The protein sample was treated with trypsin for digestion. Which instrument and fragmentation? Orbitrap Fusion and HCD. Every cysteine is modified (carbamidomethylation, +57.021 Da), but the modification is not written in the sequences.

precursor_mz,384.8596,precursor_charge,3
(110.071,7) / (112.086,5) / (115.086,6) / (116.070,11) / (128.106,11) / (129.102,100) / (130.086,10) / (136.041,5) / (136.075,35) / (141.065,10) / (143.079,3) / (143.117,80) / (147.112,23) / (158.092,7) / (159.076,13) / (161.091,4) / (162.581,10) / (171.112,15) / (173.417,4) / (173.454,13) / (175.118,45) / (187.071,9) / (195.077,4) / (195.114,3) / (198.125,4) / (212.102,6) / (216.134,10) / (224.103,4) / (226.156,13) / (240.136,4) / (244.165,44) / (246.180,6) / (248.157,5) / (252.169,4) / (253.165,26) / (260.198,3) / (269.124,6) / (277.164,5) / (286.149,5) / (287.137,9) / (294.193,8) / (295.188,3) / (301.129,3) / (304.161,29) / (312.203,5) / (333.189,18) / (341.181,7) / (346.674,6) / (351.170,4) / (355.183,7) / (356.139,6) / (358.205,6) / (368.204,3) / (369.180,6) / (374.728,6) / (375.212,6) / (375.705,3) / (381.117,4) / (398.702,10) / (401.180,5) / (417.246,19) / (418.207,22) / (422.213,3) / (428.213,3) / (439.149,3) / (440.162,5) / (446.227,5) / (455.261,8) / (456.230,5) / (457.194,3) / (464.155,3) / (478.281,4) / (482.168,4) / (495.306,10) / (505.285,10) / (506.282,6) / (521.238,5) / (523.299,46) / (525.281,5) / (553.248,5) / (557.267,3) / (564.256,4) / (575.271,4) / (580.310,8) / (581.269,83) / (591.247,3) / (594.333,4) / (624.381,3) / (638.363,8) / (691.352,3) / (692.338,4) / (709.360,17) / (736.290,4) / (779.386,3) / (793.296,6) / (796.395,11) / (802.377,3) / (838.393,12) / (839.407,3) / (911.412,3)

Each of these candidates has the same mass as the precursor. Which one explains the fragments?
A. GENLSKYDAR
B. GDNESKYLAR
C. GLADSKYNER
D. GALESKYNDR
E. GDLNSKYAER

The peptide is GLADSKYNER (C). Matched b and y ions by option: 2 for A, 1 for B, 10 for C, 2 for D and 2 for E.

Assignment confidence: confident, 99%
Assigned peaks: 112.086 imm(R-NH3); 136.075 imm(Y); 143.117 a2+; 158.092 y1-NH3+; 171.112 b2+; 175.118 y1+; 286.149 y2-H2O+; 287.137 y2-NH3+; 304.161 y2+; 346.674 y5-NH3++; 355.183 y5++; 398.702 y6++; 401.180 y3-NH3+; 418.207 y3+; 581.269 y4+; 691.352 y5-H2O+; 692.338 y5-NH3+; 709.360 y5+; 796.395 y6+; 911.412 y7+